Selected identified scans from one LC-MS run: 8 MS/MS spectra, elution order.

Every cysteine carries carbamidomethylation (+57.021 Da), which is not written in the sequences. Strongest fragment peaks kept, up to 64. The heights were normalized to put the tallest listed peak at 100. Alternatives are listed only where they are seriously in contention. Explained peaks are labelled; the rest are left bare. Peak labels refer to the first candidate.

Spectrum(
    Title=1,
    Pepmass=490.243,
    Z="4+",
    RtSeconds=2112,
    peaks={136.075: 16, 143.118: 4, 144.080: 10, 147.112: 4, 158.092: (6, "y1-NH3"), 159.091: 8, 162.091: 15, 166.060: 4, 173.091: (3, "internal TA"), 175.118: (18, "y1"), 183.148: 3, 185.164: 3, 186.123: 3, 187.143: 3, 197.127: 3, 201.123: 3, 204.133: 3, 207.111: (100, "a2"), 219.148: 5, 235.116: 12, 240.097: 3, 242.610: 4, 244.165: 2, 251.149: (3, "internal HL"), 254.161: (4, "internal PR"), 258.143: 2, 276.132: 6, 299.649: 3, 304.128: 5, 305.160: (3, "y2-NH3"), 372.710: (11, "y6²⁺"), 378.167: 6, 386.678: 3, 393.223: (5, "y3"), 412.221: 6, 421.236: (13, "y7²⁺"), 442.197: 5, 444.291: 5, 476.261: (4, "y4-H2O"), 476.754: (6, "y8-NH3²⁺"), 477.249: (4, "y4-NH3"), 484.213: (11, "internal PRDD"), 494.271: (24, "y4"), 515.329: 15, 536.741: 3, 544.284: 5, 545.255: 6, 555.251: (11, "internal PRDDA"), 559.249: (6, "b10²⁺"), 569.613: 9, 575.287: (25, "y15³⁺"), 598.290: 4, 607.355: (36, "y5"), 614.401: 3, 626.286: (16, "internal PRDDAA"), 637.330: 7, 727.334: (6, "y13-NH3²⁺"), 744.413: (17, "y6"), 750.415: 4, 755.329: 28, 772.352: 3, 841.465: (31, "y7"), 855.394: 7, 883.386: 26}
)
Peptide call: SFPRDDAAEQPHLTAFR
Confidence: good
Molecular formula: C86H128N26O27 | Theoretical neutral mass: 1956.9442 Da | Share of listed intensity explained: 58% | Measured neutral mass: 1956.943 Da

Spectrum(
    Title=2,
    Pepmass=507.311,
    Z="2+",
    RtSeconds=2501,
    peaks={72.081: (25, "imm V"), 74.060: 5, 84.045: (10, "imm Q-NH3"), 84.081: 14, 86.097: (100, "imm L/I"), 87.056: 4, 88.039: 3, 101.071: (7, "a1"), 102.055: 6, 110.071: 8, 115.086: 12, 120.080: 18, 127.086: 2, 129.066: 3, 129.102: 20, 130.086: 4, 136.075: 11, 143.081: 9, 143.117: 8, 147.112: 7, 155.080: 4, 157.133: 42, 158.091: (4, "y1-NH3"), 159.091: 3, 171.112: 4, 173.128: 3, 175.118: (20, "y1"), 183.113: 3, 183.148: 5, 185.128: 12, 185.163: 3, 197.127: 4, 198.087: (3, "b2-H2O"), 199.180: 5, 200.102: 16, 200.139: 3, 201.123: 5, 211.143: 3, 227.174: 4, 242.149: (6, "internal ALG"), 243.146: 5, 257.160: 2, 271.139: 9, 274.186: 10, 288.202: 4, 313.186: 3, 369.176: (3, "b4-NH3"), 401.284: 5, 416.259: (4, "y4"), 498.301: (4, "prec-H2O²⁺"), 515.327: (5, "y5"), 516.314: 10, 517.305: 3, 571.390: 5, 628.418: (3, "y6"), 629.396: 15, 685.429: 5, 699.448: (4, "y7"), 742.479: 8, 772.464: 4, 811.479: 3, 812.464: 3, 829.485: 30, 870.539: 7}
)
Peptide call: QSVALVALGR
Confidence: good
Molecular formula: C44H80N14O13 | Theoretical neutral mass: 1012.6029 Da | Share of listed intensity explained: 34% | Measured neutral mass: 1012.607 Da
Looks chimeric with: AAGAIIIEVR, 2+, precursor 506.81. Ions: b2 143.081, b3 200.102, b4 271.139, y2 274.186, y4 516.314, y5 629.396, y6 742.479, y8 870.539

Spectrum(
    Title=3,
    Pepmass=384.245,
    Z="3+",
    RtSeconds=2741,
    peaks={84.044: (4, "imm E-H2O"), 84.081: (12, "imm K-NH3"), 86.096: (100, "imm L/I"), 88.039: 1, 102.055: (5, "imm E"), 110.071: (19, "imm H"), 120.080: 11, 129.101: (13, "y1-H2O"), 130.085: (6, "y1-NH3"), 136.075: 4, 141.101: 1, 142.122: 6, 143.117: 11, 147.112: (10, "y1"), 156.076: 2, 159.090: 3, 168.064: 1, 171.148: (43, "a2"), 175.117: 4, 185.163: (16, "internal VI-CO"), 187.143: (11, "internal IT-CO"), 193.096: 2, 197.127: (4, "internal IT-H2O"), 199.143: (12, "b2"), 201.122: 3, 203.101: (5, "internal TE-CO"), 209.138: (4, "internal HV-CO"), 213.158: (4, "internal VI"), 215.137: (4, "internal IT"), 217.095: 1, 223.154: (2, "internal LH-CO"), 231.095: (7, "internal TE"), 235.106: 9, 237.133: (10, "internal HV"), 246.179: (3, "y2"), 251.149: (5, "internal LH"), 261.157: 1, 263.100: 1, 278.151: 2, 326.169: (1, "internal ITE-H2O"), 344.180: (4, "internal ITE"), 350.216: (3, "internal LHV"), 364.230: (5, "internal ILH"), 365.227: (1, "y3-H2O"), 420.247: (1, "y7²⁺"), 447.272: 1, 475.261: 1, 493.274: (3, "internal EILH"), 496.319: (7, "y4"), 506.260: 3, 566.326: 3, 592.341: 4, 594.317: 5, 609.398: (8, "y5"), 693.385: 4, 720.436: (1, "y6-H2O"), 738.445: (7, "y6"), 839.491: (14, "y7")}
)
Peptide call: VVITEILHVK
Confidence: firm
Molecular formula: C54H95N13O14 | Theoretical neutral mass: 1149.7121 Da | Share of listed intensity explained: 81% | Measured neutral mass: 1149.713 Da

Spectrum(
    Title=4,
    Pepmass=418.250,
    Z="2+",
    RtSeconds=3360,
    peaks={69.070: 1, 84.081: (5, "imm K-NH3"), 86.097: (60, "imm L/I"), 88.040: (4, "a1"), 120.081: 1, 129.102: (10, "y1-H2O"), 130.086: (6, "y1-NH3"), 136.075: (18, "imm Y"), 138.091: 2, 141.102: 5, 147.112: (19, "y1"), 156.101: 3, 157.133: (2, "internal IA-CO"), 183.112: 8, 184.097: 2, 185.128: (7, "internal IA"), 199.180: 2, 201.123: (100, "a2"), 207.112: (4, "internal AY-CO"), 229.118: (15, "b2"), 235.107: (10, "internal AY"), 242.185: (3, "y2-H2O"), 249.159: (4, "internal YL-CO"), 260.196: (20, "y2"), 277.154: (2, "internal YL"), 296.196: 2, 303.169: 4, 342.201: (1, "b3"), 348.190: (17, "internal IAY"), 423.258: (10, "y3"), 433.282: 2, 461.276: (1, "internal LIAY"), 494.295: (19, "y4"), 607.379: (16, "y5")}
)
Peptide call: DLIAYLK
Confidence: firm
Molecular formula: C40H66N8O11 | Theoretical neutral mass: 834.4851 Da | Share of listed intensity explained: 91% | Measured neutral mass: 834.485 Da

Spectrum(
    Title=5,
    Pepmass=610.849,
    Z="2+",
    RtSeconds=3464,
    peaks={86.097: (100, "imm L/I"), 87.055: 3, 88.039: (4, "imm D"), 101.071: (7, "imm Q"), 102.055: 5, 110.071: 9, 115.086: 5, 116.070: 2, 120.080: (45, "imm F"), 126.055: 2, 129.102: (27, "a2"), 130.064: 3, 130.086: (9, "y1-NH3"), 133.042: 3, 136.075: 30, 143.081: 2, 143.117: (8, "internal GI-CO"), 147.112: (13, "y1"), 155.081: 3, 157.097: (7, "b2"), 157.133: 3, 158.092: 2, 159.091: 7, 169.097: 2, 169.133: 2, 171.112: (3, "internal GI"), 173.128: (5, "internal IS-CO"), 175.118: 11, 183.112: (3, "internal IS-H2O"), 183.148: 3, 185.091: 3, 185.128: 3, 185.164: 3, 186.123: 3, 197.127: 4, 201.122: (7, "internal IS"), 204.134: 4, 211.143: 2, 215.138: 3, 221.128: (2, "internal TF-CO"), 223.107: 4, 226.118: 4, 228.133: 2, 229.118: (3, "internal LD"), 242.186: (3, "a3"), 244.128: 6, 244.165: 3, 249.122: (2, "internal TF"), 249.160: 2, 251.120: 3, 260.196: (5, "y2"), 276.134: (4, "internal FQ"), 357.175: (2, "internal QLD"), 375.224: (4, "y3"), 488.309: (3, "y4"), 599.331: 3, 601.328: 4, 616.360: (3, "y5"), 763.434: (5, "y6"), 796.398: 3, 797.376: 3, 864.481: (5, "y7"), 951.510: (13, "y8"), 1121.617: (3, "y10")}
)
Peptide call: VGISTFQLDIK
Confidence: firm
Molecular formula: C56H93N13O17 | Theoretical neutral mass: 1219.6812 Da | Share of listed intensity explained: 65% | Measured neutral mass: 1219.683 Da

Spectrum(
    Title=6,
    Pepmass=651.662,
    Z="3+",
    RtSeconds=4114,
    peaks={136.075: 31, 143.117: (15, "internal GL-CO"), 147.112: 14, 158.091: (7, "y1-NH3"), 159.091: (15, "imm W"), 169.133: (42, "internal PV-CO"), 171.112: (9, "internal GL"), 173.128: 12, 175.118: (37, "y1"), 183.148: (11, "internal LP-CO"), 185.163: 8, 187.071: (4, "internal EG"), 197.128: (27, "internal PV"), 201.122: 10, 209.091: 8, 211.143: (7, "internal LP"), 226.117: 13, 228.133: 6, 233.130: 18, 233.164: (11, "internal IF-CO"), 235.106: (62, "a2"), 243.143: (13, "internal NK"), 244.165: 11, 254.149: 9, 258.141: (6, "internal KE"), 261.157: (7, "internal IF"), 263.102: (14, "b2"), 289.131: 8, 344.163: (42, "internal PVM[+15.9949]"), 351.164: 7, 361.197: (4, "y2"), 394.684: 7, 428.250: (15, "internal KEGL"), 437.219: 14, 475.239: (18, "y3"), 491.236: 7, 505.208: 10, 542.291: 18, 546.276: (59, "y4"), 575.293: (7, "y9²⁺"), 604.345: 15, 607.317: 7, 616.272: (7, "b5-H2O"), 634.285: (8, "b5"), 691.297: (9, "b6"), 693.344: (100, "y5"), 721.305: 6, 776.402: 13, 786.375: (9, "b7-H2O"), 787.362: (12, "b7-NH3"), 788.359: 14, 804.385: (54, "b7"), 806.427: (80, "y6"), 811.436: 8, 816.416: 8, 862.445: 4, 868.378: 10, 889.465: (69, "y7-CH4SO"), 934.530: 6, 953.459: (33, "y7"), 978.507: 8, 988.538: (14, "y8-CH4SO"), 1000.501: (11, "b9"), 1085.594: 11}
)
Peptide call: DFNKEGLPVM[+15.9949]IFANWR
Confidence: firm
Molecular formula: C90H133N23O24S | Theoretical neutral mass: 1951.9615 Da | Share of listed intensity explained: 72% | Measured neutral mass: 1951.964 Da

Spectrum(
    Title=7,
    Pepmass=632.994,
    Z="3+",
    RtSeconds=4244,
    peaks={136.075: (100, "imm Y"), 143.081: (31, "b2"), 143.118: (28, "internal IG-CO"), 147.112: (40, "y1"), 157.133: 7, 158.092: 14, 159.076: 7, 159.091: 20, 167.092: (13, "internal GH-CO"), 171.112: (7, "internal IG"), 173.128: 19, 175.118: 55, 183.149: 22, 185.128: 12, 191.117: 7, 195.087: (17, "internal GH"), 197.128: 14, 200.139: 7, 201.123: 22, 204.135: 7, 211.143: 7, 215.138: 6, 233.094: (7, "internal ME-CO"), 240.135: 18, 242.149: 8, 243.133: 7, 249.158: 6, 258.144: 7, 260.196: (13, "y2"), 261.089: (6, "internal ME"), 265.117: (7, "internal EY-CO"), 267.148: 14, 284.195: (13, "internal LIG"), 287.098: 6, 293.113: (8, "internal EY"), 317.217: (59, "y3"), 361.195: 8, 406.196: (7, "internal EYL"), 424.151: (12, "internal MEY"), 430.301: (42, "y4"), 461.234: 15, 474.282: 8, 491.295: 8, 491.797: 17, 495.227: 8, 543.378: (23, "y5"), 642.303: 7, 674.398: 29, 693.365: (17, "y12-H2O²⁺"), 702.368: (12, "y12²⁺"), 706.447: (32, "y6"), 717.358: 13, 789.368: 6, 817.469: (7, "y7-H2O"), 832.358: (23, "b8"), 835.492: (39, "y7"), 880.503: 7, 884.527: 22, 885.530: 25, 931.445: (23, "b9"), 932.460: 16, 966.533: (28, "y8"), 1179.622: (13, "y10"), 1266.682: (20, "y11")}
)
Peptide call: AAFFGHSNVMEYLIGLK
Confidence: firm
Molecular formula: C89H133N21O23S | Theoretical neutral mass: 1895.9604 Da | Share of listed intensity explained: 57% | Measured neutral mass: 1895.960 Da

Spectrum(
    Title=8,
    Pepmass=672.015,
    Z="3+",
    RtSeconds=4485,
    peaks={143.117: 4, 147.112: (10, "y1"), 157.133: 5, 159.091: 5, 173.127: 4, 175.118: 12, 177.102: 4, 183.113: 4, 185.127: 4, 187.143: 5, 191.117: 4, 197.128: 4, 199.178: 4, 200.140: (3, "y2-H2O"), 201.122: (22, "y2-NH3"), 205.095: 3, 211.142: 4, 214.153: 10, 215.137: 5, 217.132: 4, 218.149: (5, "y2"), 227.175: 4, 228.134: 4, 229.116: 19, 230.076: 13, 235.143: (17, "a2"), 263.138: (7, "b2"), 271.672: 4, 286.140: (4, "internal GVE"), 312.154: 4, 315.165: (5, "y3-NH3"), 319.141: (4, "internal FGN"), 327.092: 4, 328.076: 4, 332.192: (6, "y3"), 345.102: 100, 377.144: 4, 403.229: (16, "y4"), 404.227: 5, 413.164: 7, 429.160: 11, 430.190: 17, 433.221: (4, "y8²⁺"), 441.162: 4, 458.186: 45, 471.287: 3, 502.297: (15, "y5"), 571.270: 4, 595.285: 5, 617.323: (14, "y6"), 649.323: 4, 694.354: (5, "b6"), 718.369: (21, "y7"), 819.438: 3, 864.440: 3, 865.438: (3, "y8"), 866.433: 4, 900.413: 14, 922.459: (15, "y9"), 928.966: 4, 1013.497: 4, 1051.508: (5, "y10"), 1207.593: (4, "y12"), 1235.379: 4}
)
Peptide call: VYFGNILGVEGFTDVANAK
Confidence: firm
Molecular formula: C93H140N22O28 | Theoretical neutral mass: 2013.0207 Da | Share of listed intensity explained: 32% | Measured neutral mass: 2013.023 Da

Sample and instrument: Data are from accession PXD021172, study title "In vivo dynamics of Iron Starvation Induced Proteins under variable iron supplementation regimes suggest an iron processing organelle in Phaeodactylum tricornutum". Species sampled: Phaeodactylum tricornutum. Experimental condition: material: cells. Proteins were cut into peptides with trypsin. Acquired on Q Exactive Plus.